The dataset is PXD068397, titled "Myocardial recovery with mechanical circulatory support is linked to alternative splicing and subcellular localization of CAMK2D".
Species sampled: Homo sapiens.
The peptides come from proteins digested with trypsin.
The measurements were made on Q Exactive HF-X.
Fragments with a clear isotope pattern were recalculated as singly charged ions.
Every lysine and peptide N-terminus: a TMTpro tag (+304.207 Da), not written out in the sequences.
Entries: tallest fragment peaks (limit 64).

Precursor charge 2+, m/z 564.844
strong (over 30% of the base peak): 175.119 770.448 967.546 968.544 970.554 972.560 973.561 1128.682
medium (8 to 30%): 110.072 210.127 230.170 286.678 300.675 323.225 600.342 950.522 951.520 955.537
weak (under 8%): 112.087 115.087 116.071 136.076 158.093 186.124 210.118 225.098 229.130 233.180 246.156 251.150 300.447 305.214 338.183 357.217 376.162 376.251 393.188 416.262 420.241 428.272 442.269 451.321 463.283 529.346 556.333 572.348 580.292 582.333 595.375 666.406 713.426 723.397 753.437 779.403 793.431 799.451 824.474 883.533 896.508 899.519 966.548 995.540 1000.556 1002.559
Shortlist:
1. ASHLGLAR - 99%
Mods: only the fixed ones
Calculated mass: 1127.6736 Da
Explained intensity: 37%
Cleavages seen: 7 of 7
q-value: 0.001
Source protein: Complement C3 (C3, P01024)
Species: Homo sapiens
Precursor neutral mass: 1127.673 Da
Stretches of unproven order: none
Matched peaks: 175.12 = y(1), 246.16 = y(2), 416.26 = y(4), 529.35 = y(5), 666.41 = y(6), 753.44 = y(7), 376.25 = b(1), 463.28 = b(2), 600.34 = b(3), 713.43 = b(4), 357.22 = b(4)^2, 770.45 = b(5), 883.53 = b(6), 442.27 = b(6)^2, 158.09 = y(1)-NH3, 229.13 = y(2)-NH3, 582.33 = b(3)-H2O, 572.35 = a(3), 556.33 = precursor-NH3^2, 1128.68 = precursor, 338.18 = internal SHL, 110.07 = Imm-H, 112.09 = Imm-R-NH3, 305.21 = intact tag